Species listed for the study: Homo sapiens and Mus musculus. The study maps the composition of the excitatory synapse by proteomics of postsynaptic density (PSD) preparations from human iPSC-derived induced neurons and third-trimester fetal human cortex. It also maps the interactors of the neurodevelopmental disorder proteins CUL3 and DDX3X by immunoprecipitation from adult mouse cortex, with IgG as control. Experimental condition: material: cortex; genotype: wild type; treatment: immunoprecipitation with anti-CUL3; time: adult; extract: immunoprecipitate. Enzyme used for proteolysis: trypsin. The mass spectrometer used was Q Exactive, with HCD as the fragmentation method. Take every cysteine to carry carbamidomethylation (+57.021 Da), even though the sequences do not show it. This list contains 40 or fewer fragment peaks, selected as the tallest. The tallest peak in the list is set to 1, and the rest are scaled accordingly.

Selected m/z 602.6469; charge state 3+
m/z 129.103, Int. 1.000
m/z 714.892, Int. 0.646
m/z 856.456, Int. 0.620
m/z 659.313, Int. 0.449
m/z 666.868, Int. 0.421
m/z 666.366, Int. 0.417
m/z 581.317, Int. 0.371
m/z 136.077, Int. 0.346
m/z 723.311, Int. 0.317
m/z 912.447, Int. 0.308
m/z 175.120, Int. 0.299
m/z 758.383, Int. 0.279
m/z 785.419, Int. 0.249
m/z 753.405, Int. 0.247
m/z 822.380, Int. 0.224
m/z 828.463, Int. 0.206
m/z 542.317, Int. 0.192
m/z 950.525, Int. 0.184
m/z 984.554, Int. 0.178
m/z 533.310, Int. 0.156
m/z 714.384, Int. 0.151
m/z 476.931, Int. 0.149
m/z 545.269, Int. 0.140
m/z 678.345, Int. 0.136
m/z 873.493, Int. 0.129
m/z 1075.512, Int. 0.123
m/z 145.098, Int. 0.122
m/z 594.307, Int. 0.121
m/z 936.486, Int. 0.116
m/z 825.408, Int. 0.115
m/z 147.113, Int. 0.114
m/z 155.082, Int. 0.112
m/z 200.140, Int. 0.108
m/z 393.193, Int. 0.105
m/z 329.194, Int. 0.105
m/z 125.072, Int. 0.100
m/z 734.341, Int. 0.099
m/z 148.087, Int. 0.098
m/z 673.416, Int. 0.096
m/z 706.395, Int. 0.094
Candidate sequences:
1. LDRLSEAAKVNTDAM[Oxidation]R	highly likely, 90%
Molecular formula: C73H128N24O27S
Monoisotopic mass: 1804.9101 Da
Precursor mass error: +4.8 ppm
Intensity explained: 44%
Cleavages seen: 7 of 15
Neutral mass: 1804.919 Da
Order taken from the database: L1-E6, N11-D13, A14-M15
Fragment annotation: 175.120 = y1, 393.193 = y3, 723.311 = y6, 822.380 = y7, 714.384 = b6, 785.419 = b7, 856.456 = b8, 984.554 = b9, 542.317 = b10^2, 329.194 = y3-CH4SO, 545.269 = y5-CH4SO, 659.313 = y6-CH4SO, 758.383 = y7-CH4SO, 1075.512 = y10-NH3, 533.310 = b10-H2O^2, 828.463 = a8, 581.317 = precursor-CH4SO^3